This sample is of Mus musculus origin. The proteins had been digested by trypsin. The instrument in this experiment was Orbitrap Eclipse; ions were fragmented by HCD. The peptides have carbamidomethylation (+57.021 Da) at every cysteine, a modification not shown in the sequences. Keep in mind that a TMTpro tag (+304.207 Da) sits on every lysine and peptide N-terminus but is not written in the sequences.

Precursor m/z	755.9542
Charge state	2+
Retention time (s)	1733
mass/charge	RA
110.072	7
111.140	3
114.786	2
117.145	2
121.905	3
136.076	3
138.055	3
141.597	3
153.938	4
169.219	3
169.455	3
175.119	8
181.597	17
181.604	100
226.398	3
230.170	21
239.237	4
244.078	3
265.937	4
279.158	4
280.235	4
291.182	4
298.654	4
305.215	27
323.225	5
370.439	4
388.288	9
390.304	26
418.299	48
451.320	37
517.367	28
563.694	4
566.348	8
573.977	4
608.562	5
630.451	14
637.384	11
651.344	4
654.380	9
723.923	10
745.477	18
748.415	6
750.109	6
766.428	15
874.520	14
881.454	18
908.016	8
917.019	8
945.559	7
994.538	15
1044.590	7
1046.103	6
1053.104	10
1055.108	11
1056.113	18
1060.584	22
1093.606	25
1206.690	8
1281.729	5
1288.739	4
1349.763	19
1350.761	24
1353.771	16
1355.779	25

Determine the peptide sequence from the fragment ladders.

A neutral mass of 1509.894 Da follows from the precursor at m/z 755.9542 with charge 2+.

y-ion ladder, read starting at the C-terminus, from H2O plus a proton (19.018):
y1 451.320: +432.302 = K(+304.21)
y2 566.348: +115.028 = D
y3 637.384: +71.036 = A
y4 766.428: +129.044 = E
y5 881.454: +115.026 = D
y6 994.538: +113.084 = L/I
y7 1093.606: +99.068 = V
The whole peptide (MH+) lies 417.30 above the last y ion, matching L/I with the terminal +304.21

Here is the b series, read from the N-terminus and starting from a proton (1.007):
b1 418.299: +417.292 = L/I with the terminal +304.21
b2 517.367: +99.068 = V
b3 630.451: +113.084 = L/I
b4 745.477: +115.026 = D
b5 874.520: +129.043 = E
b6 945.559: +71.039 = A
b7 1060.584: +115.025 = D
(MH+ - H2O) less the final b ion: 432.31 = K(+304.21)

The matched peptide is IVLDEADK, calculated mass 1509.890 Da. Note that the steps do not separate L from I.

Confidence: 98%
Fragment assignments: 305.22 = intact tag, 390.30 = a1, 418.30 = b1, 451.32 = y1, 517.37 = b2, 566.35 = y2, 630.45 = b3, 637.38 = y3, 745.48 = b4, 748.42 = y4-H2O, 766.43 = y4, 874.52 = b5, 881.45 = y5, 945.56 = b6, 994.54 = y6, 1060.58 = b7, 1093.61 = y7